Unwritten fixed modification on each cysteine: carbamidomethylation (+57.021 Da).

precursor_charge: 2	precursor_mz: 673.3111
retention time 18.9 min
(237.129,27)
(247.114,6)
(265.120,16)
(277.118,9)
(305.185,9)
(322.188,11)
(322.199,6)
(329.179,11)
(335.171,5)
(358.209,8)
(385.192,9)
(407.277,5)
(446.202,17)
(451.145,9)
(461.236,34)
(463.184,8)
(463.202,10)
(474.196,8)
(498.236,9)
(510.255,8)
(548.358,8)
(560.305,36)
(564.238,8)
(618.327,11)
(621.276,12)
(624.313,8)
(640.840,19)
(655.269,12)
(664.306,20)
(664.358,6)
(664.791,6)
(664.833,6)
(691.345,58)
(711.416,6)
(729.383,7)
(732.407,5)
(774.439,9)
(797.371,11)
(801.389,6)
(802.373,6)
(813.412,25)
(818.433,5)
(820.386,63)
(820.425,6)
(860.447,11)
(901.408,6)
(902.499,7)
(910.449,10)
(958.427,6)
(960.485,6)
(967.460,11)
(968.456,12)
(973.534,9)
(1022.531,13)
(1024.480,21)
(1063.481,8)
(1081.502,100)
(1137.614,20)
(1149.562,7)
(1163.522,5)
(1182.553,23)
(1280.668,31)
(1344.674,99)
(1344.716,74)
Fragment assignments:
- y4+, 461.236
- y5+ +V, 560.305
- y6+ +M, 691.345
- y7+ +E, 820.386
- y8+ +F, 967.460
- y9+ +G, 1024.480
- y10+ +G, 1081.502
- y11+ +T, 1182.553
- b2+ +YT, 265.120
- b6+, 655.269
- y3-NH3+, 329.179
- y7-H2O+, 802.373
- y10-H2O+, 1063.481
- precursor-H2O++, 664.306
- precursor-NH3++, 664.791
- y8+ 13C, 968.456
Candidates, best first:
#1 YTGGFEMVDQAK | 99%
Mods: none
Elemental formula: C59H88N14O20S
Matched intensity: 41%
Observed mass: 1344.608 Da

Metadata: Digestion of the proteins employed trypsin. The mass spectrometer used for acquisition was timsTOF Pro.